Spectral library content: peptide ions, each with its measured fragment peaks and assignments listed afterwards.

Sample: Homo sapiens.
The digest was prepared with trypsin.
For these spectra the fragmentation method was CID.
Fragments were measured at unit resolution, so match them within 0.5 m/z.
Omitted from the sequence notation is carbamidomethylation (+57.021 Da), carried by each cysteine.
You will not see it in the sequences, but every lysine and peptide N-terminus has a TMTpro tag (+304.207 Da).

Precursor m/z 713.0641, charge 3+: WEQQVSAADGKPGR
<peaks>
329.24(88) <y3>
409.99(793) <y5++>
410.88(68)
451.43(129)
491.38(110) <b1>
522.44(85)
564.43(69)
565.39(58)
582.64(57)
593.58(88)
620.58(103) <b2>
636.43(63)
654.46(102)
658.55(58)
659.55(64)
663.40(67)
665.59(53)
678.40(73)
680.55(223)
681.49(214)
682.28(93)
684.60(52)
686.50(56) <y11-H2O++>
687.27(66)
690.29(72)
692.64(109)
697.74(55)
698.89(53)
703.24(69)
742.13(53)
743.25(622)
750.77(56) <y12-H2O++>
759.73(118) <y12++>
773.97(71)
778.65(350)
809.04(64)
818.72(126) <y5>
819.69(69) <y5 M+1>
821.77(75)
824.14(88) <y13++>
843.29(408)
844.57(62)
876.64(72) <b4>
878.80(478)
905.39(216) <b11++>
917.31(95)
953.55(52)
955.02(93)
971.84(227)
980.37(85)
982.35(141) <b13++>
983.28(115)
989.35(848)
990.37(568)
991.43(1000)
992.40(1000)
993.18(122)
1004.74(110) <y7>
1005.93(62) <y7 M+1>
1162.76(97) <y9>
1163.75(72) <y9 M+1>
1319.86(233) <b9>
1320.86(215) <b9 M+1>
1321.78(73)
</peaks>
Probability correct: 99%

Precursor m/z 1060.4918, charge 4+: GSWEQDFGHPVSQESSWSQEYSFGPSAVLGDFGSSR
<peaks>
553.34(291) <y5>
597.07(193) <y12++>
625.70(180)
668.32(135) <y6>
675.09(176) <b9++>
725.38(751) <y7>
726.36(316) <y7 M+1>
773.19(743) <b11++>
838.50(642) <y8>
839.44(305) <y8 M+1>
865.55(1000)
881.02(212)
913.98(134)
919.60(184)
920.24(252)
937.48(391) <y9>
938.45(267) <y9 M+1>
943.19(156)
945.21(296) <b14++>
948.79(170)
988.74(383) <b15++>
991.96(492)
992.60(138)
1011.04(305)
1016.96(734)
1023.28(132)
1032.67(233)
1095.95(215)
1101.98(144)
1116.37(313)
1125.34(899) <b17++>
1126.10(370)
1129.19(292)
1135.14(779)
1167.13(185) <y22-H2O++>
1168.89(255) <b18++>
1169.71(197)
1172.96(786)
1191.88(193)
1192.71(477) <y12>
1193.70(305) <y12 M+1>
1224.49(137)
1232.95(425) <b19++>
1233.75(301)
1249.73(609) <y13>
1250.74(536) <y13 M+1>
1251.77(131)
1279.33(391)
1297.51(518) <b20++>
1298.29(729)
1327.34(179)
1379.11(703) <b21++>
1379.87(554)
1413.56(228)
1414.41(145)
1422.54(288) <b22++>
1423.39(254)
1483.85(131) <y15>
1484.84(132) <y15 M+1>
1487.03(182)
1487.99(204)
1496.07(630) <b23++>
1496.90(773)
1524.93(592)
</peaks>
Probability correct: 99%

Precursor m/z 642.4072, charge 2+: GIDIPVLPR
<peaks>
272.25(38) <y2>
400.79(33)
451.37(244)
452.35(46)
475.56(62) <b2>
507.78(42)
519.41(43)
522.41(78)
550.37(61)
564.63(67)
566.44(35)
571.23(35)
572.39(35)
573.79(36)
580.42(35)
581.45(147) <y5>
589.50(60)
590.42(765) <b3>
591.32(60) <b3 M+1>
598.70(66)
599.77(41)
608.40(36)
610.12(97)
612.05(36)
614.36(73)
620.94(34)
622.07(98)
623.04(36)
624.13(56)
624.74(93)
627.34(131)
630.17(48)
631.14(39)
632.28(103)
633.40(115) <parent-H2O++>
666.79(85)
669.32(38)
672.47(49)
676.32(103)
682.38(52)
690.64(47)
694.62(1000) <y6>
695.56(139) <y6 M+1>
699.87(133)
700.58(44)
703.56(163) <b4>
706.42(127)
726.62(35)
777.45(54)
804.82(109)
809.78(39)
826.83(38)
868.06(35)
907.20(40)
922.71(38) <y8>
1012.75(83) <b7>
1122.74(76)
1123.81(96)
1124.83(36)
1125.84(53)
1126.75(57)
1127.81(160)
1128.78(202)
1129.80(60)
</peaks>
Probability correct: 95%